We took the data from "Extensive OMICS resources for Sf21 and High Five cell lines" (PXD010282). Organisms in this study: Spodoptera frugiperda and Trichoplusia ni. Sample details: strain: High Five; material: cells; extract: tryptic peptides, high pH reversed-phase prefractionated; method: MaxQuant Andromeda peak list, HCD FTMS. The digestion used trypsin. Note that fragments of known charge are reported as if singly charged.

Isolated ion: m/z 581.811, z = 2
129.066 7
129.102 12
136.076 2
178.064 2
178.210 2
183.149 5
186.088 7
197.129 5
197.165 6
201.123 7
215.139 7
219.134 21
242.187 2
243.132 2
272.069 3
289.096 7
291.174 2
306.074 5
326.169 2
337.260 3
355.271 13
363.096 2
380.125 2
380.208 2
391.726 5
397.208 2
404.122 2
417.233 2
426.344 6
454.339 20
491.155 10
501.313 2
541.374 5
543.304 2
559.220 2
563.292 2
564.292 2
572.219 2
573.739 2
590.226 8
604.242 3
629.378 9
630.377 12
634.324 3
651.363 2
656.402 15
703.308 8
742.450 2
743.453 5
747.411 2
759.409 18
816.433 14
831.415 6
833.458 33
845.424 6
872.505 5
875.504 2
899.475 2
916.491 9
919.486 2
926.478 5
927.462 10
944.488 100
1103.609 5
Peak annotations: y2 at 219.134, b2 at 242.187, b3 at 355.271, b4 at 454.339, b5 at 541.374, b6 at 656.402, b7 at 759.409, b7^2+ at 380.208, b8 at 816.433, b9 at 944.488, y2-H2O at 201.123, y6-H2O at 604.242, b3-H2O at 337.260, b9-H2O at 926.478, b9-NH3 at 927.462, a4 at 426.344, a9 at 916.491, int GQ at 186.088, int CGQ at 289.096, int SDC at 306.074, int SDCG at 363.096, int DCGQ at 404.122
Best candidate: KIIVSDCGQLS (99%)
Formula: C49H87N13O17S
Intensity explained: 57%
Taxon: Trichoplusia ni